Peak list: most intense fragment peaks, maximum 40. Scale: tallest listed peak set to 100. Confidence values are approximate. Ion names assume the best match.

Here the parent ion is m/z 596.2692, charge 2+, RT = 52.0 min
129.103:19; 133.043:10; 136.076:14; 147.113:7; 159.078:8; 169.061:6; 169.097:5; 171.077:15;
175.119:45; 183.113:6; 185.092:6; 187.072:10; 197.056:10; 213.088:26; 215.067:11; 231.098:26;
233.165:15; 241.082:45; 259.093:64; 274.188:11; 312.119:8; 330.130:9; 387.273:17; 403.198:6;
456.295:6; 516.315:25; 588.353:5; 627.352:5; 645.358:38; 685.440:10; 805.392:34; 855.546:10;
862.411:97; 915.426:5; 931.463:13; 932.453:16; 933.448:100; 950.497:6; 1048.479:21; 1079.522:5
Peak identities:
ion	m/z
y1 +R	175.119
y2 +V	274.188
y3 +L	387.273
y4 +E	516.315
y5 +E	645.358
y6 +C(+57.02)	805.392
y6 2+	403.198
y7 +G	862.411
y8 +A	933.448
y9 +D	1048.479
b2 +(+42.01)-TD	259.093
b3 +A	330.130
y5-H2O	627.352
b2-H2O	241.082
b3-H2O	312.119
a2	231.098
internal-DA-CO	159.078
internal-DA	187.072
C(cam) immonium	133.043
Candidates, best first:
* (+42.01)-TDAGC(+57.02)EELVR	very likely
PTMs: acetylation on the N-terminus and carbamidomethylation on C5
Mass error: +0.1 ppm
Share of listed intensity explained: 73%
Cleavages seen: 9 of 9
Protein match: Peptidoglycan recognition protein (Q9XTN0)
Location: 63-72
Organism: Bombyx mori
Measured neutral mass: 1190.524 Da
Order taken from the database: none

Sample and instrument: The sample was obtained from Bombyx mori. Recorded for this sample: material: whole animal; time: pupa, day 3 post-pupation; stage: pupa. The peptides result from digestion with trypsin. Spectra were acquired by HCD fragmentation; the instrument was Orbitrap Exploris 480.